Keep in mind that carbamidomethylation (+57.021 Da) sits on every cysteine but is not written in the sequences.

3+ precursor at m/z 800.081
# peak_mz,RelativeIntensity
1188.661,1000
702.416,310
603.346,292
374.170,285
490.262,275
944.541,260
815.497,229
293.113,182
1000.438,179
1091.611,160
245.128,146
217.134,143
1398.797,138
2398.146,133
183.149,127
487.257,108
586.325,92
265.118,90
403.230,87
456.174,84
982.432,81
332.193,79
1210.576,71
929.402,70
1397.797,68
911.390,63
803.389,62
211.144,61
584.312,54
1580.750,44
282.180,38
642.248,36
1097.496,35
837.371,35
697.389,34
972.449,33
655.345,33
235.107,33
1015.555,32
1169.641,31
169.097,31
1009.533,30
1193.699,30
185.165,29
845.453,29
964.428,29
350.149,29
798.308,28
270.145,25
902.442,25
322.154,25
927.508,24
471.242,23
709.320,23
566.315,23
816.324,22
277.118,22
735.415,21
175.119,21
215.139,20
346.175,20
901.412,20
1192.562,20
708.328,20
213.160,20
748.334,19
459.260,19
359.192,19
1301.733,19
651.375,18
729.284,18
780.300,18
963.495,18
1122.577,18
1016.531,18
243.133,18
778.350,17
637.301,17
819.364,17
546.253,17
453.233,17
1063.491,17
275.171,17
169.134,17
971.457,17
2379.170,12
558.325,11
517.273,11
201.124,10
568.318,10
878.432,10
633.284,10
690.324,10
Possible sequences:
  YEYWSSLAPLPFEIVLSAGQK	secure, 99%
Modifications: none
Elemental formula: C115H168N24O32
Share of listed intensity explained: 82%
Precursor neutral mass: 2397.221 Da
What each peak is:
275.171: y(2)
332.193: y(3)
403.230: y(4)
490.262: y(5)
603.346: y(6)
702.416: y(7)
815.497: y(8)
944.541: y(9)
1091.611: y(10)
1188.661: y(11)
1301.733: y(12)
651.375: y(12)++
1398.797: y(13)
735.415: y(14)++
293.113: b(2)
456.174: b(3)
642.248: b(4)
729.284: b(5)
816.324: b(6)
929.402: b(7)
1000.438: b(8)
1097.496: b(9)
1210.576: b(10)
586.325: y(6)-NH3
927.508: y(9)-NH3
798.308: b(6)-H2O
911.390: b(7)-H2O
982.432: b(8)-H2O
1192.562: b(10)-H2O
265.118: a(2)
901.412: a(7)
972.449: a(8)
169.097: int AP
183.149: int PL-CO
185.165: int IV-CO
201.124: int SL
211.144: int PL
213.160: int IV
215.139: int EI-CO
217.134: int PF-CO
243.133: int EI
245.128: int PF
277.118: int FE
282.180: int LAP
322.154: int YW-CO
350.149: int YW
359.192: int SSLA
374.170: int PFE
487.257: int LPFE
697.389: int PLPFEI

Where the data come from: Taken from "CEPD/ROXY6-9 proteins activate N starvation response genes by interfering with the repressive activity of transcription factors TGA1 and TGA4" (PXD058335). The analysed material came from Arabidopsis thaliana. The sample: strain: Col-0; material: root; treatment: biotin 150 µM, 1 h; extract: streptavidin pull-down of biotinylated proteins. The enzyme used for digestion was trypsin. The instrument was Q Exactive HF. Multiply charged fragments may be listed at their singly charged m/z, since the data were charge-deconvoluted.